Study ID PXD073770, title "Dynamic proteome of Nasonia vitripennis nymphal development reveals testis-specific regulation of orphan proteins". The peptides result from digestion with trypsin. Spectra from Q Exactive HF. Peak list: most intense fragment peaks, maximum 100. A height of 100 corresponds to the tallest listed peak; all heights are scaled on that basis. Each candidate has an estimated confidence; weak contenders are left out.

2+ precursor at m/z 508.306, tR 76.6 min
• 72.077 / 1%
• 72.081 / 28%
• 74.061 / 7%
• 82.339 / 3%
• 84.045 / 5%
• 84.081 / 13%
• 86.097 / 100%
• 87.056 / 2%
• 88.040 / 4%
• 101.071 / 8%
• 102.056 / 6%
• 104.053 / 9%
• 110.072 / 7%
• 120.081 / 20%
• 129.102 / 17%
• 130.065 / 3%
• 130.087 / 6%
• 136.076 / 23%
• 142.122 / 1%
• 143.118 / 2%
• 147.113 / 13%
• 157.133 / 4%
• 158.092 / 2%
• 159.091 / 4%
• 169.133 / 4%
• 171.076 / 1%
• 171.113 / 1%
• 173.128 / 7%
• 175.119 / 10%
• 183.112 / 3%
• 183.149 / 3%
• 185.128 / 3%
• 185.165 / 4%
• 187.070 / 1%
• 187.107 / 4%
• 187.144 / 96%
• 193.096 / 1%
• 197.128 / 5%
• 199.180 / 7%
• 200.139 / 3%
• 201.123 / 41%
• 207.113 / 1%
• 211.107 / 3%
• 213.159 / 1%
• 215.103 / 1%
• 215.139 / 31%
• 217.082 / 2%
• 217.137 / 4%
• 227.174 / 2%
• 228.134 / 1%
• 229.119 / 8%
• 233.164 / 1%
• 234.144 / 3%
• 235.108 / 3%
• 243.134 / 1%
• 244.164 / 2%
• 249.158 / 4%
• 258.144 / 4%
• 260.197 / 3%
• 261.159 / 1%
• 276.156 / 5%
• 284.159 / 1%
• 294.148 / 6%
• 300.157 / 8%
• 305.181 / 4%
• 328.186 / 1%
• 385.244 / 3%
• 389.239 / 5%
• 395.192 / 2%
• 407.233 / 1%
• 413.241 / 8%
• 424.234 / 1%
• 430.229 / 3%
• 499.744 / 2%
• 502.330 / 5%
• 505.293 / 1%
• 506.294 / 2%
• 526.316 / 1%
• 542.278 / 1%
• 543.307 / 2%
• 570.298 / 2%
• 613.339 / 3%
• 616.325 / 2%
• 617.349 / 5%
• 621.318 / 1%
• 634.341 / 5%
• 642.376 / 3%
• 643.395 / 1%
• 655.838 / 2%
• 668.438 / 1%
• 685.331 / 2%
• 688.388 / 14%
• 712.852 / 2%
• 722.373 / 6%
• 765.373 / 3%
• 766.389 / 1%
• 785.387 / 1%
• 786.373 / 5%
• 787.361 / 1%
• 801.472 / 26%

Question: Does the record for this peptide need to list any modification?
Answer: No, none.

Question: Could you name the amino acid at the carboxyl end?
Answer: Lysine (K).

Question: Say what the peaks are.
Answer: 74.06 [a1+]; 84.05 [immonium E-H2O]; 84.08 [immonium K-NH3]; 86.10 [immonium L/I]; 88.04 [immonium D]; 102.06 [immonium E]; 129.10 [y1-H2O+]; 130.09 [y1-NH3+]; 147.11 [y1+]; 157.13 [internal LA-CO]; 185.13 [internal LA]; 187.07 [internal AD]; 187.14 [a2+]; 197.13 [b2-H2O+]; 199.18 [internal LL-CO]; 201.12 [internal DL-CO]; 215.14 [b2+]; 227.17 [internal LL]; 229.12 [internal DL]; 243.13 [internal IE]; 258.14 [y2-H2O+]; 276.16 [y2+]; 300.16 [internal LAD]; 389.24 [y3+]; 413.24 [internal LLAD]; 617.35 [y5+]; 688.39 [y6+]; 801.47 [y7+]

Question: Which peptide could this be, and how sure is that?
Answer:
1. TLLADLIEK (prob. 99%)

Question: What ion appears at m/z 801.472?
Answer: m/z 801.472, ion y7+, the last 7 residues (LADLIEK), charge 1+.

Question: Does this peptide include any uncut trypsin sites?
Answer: No site was missed.